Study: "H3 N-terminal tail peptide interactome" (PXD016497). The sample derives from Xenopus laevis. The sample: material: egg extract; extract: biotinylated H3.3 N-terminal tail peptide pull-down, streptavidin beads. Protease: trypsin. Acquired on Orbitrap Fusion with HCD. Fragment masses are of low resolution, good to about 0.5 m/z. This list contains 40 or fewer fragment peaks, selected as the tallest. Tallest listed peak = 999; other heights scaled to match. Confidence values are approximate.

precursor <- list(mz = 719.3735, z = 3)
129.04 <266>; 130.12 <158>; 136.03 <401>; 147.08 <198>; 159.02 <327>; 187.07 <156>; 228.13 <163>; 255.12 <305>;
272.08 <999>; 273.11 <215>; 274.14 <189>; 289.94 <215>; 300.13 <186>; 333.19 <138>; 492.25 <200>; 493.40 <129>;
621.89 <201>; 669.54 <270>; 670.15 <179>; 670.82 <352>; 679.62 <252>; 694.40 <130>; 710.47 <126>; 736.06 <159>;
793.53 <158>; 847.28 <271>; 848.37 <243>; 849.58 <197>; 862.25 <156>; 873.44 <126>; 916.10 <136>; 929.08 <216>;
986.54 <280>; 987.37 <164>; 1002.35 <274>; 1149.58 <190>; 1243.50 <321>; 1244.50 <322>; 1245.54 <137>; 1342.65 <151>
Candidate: WIGTIDGAVGTVYEDLRYK
Chance of being right: 99%
PTMs: none; Chemical formula: C99H150N24O30; Calculated monoisotopic mass: 2155.0950 Da; Precursor error: +1.7 ppm; Cleavages seen: 8 of 18; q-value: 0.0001; Source protein: Ubiquitin-conjugating enzyme E2 C (ube2c, P56616); Stretches of unproven order: W1-I2, G3-I5, G7-A8, G10-V12, Y13-E14, D15-Y18
Peak labels: a2 at 272.08 | immonium Y at 136.03 | immonium W at 159.02 | y10 at 1243.50 | y7 at 986.54 | y1-H2O at 129.04 | y17++ at 929.08 | y1 at 147.08 | b2 at 300.13 | y7 iso1 at 987.37 | y13++ at 736.06 | y14++ at 793.53 | y11 at 1342.65 | y5 at 694.40